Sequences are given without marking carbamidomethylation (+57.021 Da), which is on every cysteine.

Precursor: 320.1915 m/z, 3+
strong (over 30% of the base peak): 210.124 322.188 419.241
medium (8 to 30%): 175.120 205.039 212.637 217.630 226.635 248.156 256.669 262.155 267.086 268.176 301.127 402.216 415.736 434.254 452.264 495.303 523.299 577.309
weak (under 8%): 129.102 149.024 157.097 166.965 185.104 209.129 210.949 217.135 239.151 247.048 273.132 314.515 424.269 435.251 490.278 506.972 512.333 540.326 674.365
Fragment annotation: 175.120 y1; 210.124 y3²⁺; 226.635 b4-NH3²⁺; 262.155 b5-NH3²⁺; 268.176 b2-NH3; 314.515 precursor-NH3³⁺; 322.188 y2; 402.216 y3-NH3; 415.736 y7²⁺; 419.241 y3; 452.264 b4-NH3; 490.278 y4; 512.333 a5; 523.299 b5-NH3; 540.326 b5; 577.309 y5; 674.365 y6
Ranking:
#1 KRPSAPFR [0.99]
Mods: none
Monoisotopic mass: 957.5508 Da
Mass error: +1.9 ppm
Organism: Homo sapiens
Order taken from the database: none

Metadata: The sample comes from Homo sapiens. Fragmentation technique: HCD.